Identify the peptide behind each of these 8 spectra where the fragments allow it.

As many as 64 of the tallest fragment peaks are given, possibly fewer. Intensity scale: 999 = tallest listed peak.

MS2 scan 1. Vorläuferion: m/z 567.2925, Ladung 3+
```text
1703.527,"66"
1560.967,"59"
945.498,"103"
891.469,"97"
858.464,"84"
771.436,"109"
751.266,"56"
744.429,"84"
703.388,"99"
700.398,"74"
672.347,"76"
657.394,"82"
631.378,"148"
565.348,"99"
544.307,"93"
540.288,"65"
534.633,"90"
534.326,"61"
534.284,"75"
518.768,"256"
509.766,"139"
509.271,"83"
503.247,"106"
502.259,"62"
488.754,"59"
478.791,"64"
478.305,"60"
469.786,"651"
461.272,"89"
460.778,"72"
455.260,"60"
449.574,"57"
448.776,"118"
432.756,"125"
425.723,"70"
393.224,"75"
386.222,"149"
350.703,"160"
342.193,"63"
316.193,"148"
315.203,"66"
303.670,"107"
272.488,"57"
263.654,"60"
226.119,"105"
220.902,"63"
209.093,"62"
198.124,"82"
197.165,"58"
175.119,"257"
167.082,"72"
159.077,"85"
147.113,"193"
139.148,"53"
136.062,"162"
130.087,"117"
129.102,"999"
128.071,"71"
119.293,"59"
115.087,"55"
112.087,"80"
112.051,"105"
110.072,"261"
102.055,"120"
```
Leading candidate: KIQSSLSSAS(+79.97)PSKATK [very high, 99%]
Mods: phosphorylation on S10; Theoretical neutral mass: 1698.8553 Da; Precursor error: +0.2 ppm; Backbone bonds with an ion: 6 of 15; Precursor neutral mass: 1698.856 Da
Interpreted peaks:
129.10,y1-H2O
130.09,y1-NH3
147.11,y1
263.65,b5-H2O++
316.19,y6++
350.70,y7-H3PO4++
386.22,y8-H3PO4++
534.33,y5
534.63,parent-H3PO4+++
544.31,b5
631.38,y6
657.39,b6
700.40,y7-H3PO4
744.43,b7
771.44,y8-H3PO4
858.46,y9-H3PO4
945.50,y10-H3PO4

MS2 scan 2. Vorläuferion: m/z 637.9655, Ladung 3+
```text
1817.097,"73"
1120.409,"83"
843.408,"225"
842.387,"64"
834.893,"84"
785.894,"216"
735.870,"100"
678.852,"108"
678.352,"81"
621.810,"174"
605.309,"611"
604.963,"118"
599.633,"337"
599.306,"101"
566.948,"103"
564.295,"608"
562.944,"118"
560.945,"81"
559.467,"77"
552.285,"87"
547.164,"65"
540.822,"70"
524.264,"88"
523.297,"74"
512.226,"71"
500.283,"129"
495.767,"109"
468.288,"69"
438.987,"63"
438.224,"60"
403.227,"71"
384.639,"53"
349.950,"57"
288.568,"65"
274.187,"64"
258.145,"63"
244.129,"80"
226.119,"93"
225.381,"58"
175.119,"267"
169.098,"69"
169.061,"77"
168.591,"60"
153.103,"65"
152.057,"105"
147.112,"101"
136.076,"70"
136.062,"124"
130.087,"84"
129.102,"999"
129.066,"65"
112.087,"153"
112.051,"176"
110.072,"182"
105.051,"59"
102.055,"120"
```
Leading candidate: KDTNIDHGQPRPPS(+79.97)NR [very high, 99%]
Mods: phosphorylation on S14; Theoretical neutral mass: 1910.8748 Da; Precursor error: -0.1 ppm; Backbone bonds with an ion: 2 of 15; Precursor neutral mass: 1910.875 Da
Interpreted peaks:
110.07,imm(H)
112.09,imm(R-NH3)
175.12,y1
226.12,b2-H2O
244.13,b2
403.23,y7-H3PO4++
495.77,y9-H3PO4++
552.29,y5-H3PO4
564.30,y10-H3PO4++
605.31,parent-H3PO4+++
621.81,y11-H3PO4++
678.35,y12-H3PO4++
678.85,y12-H3PO4++ M+1
785.89,y14-H3PO4++
834.89,y14++
843.41,y15-H3PO4++

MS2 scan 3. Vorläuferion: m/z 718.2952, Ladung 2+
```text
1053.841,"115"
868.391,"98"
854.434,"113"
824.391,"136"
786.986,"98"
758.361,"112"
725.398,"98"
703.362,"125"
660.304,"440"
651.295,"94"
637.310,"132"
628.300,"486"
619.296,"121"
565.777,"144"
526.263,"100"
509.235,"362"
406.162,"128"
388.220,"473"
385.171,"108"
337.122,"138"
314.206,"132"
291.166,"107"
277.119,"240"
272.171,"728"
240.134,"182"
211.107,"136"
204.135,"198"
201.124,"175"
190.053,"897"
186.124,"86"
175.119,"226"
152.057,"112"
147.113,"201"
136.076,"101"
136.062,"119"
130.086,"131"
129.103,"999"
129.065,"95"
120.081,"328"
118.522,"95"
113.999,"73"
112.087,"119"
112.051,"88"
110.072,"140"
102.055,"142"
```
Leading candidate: (+42.01)-M(+15.99)FEEKASS(+79.97)PSGK [moderate, 75%] or (+42.01)-M(+15.99)FEEKAS(+79.97)SPSGK [very low, 25%]
Localization is not certain.
Precursor neutral mass: 1434.576 Da
Interpreted peaks, assuming the first:
102.06,imm(E)
120.08,imm(F)
129.10,y1-H2O
130.09,y1-NH3
147.11,y1
186.12,y2-H2O
190.05,b1
204.14,y2
291.17,y3
337.12,b2
388.22,y4
406.16,FEE internal

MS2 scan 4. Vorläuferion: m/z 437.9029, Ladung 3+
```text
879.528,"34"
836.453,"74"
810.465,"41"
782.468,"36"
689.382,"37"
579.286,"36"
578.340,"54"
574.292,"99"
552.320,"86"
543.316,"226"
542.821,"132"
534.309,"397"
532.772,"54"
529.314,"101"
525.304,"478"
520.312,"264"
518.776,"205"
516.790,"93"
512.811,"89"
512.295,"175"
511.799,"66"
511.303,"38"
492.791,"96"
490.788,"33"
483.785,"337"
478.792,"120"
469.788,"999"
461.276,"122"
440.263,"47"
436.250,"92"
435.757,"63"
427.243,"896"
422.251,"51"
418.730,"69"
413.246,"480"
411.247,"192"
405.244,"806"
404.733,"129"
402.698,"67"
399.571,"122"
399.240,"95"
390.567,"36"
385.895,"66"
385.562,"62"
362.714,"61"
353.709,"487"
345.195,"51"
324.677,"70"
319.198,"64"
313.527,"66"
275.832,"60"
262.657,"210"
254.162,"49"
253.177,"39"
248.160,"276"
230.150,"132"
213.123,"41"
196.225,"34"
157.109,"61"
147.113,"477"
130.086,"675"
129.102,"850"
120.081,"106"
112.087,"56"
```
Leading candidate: RPNRLS(+79.97)FITK [very high, 99%]
Mods: phosphorylation on S6; Theoretical neutral mass: 1310.6860 Da; Precursor error: +0.6 ppm; Backbone bonds with an ion: 6 of 9; Precursor neutral mass: 1310.687 Da
Interpreted peaks:
112.09,imm(R-NH3)
120.08,imm(F)
129.10,y1-H2O
130.09,y1-NH3
147.11,y1
230.15,y2-H2O
248.16,y2
254.16,b2
262.66,b4++
319.20,b5++
353.71,b6-H3PO4++
402.70,b6++
405.24,parent-H3PO4+++
427.24,b7-H3PO4++
483.79,b8-H3PO4++
529.31,y9-H3PO4++
532.77,b8++
534.31,b9-H3PO4++
574.29,b9-H2O++

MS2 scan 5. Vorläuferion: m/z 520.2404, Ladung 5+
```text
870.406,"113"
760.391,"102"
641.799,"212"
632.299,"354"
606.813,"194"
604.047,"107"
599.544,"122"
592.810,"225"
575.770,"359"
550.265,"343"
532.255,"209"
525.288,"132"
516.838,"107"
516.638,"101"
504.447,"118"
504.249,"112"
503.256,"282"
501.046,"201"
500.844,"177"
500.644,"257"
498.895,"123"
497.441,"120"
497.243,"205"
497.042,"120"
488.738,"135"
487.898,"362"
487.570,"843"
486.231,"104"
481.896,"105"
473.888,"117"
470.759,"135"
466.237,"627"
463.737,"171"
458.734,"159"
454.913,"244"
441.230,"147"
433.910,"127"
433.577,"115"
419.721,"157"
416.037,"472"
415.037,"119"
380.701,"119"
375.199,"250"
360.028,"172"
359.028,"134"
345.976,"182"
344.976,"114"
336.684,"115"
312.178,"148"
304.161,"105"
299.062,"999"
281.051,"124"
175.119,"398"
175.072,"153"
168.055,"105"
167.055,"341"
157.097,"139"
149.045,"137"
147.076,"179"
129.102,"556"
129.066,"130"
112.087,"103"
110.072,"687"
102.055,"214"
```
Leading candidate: SSSLNRRDS(+79.97)NLHSSTDKEQAER [moderate, 65%] or SSS(+79.97)LNRRDSNLHSSTDKEQAER [very low, 25%]
Localization is not certain.
Precursor neutral mass: 2596.166 Da
Interpreted peaks, assuming the first:
102.06,imm(E)
110.07,imm(H)
112.09,imm(R-NH3)
147.08,a2
175.07,b2
175.12,y1
304.16,y2
380.70,y6++
458.73,b8++
486.23,y4-NH3
488.74,y8++
500.64,parent-H3PO4^5
500.84,parent-H3PO4^5 M+1
501.05,parent-H3PO4^5 M+2
503.26,y4
516.64,parent-H2O^5
516.84,parent-NH3^5
532.26,y9++
550.27,b10-H3PO4++
575.77,y10++
606.81,b11-H3PO4++
632.30,y5
760.39,y6
870.41,b16-H3PO4++

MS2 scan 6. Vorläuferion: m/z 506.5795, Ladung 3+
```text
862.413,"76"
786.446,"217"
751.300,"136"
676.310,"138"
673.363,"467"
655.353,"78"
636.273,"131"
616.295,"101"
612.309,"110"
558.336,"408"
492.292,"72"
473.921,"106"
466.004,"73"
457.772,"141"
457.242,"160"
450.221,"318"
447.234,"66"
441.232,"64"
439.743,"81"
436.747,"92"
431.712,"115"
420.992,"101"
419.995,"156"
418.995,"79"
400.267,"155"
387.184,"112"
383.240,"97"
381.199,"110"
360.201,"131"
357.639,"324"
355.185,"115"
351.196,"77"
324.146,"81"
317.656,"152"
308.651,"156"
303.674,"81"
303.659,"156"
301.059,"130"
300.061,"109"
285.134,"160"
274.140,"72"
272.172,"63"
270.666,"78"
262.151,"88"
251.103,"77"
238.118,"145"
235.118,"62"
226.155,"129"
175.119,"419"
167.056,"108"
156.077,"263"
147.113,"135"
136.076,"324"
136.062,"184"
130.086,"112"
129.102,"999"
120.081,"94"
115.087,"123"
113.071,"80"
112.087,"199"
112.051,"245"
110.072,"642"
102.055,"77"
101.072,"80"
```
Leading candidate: RSHS(+79.97)PSIDGTPKR [high, 95%]
Mods: phosphorylation on S4; Theoretical neutral mass: 1516.7148 Da; Precursor error: +1.3 ppm; Backbone bonds with an ion: 6 of 12; Precursor neutral mass: 1516.717 Da
Interpreted peaks:
110.07,imm(H)
112.09,imm(R-NH3)
175.12,y1
270.67,y5-H2O++
274.14,b5-H3PO4++
317.66,b6-H3PO4++
357.64,b6-H2O++
381.20,b3
383.24,y3-NH3
387.18,IDGT internal
400.27,y3
431.71,b8-H3PO4++
450.22,b4-H3PO4
473.92,parent-H3PO4+++
558.34,y5
655.35,y6-H2O
673.36,y6
786.45,y7
862.41,b8-H3PO4

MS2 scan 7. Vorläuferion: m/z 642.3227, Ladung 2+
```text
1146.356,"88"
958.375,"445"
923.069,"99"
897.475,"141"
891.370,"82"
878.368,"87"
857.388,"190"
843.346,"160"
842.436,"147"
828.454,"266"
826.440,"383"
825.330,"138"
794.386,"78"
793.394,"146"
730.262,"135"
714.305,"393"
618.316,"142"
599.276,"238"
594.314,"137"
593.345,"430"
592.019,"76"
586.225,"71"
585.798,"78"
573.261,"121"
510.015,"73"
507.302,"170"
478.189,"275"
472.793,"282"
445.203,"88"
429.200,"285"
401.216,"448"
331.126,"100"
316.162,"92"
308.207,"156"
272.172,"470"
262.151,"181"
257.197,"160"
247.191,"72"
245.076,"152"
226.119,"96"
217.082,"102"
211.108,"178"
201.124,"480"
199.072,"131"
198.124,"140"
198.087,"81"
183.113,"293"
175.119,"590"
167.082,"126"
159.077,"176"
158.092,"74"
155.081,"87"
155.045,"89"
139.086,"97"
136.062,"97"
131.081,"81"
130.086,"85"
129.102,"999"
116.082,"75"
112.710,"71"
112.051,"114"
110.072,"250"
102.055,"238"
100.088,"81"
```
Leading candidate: unidentified
Precursor neutral mass: 1282.631 Da

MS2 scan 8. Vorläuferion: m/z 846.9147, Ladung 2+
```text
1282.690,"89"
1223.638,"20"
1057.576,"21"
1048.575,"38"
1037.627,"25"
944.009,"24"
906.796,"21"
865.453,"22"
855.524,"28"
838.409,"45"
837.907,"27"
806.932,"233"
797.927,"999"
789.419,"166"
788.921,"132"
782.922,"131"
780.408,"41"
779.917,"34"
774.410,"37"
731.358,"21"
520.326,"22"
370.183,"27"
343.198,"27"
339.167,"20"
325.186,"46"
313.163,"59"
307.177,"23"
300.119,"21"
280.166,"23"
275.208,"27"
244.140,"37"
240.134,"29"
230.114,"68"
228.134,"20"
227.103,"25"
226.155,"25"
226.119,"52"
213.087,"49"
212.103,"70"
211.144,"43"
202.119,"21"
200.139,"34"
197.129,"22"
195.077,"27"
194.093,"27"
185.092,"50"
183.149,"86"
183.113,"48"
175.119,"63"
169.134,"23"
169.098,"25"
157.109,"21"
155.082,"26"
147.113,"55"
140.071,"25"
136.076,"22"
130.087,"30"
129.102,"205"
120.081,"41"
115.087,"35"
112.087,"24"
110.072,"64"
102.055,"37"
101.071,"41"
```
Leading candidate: no reliable match
Precursor neutral mass: 1691.815 Da

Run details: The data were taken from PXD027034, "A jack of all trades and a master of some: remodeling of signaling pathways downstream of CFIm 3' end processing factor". Derived from Homo sapiens. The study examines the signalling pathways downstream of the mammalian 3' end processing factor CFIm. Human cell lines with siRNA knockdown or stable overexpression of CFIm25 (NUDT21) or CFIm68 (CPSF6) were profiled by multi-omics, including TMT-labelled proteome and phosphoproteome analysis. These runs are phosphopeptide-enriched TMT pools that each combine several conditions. The mass spectrometer used for acquisition was Q Exactive HF.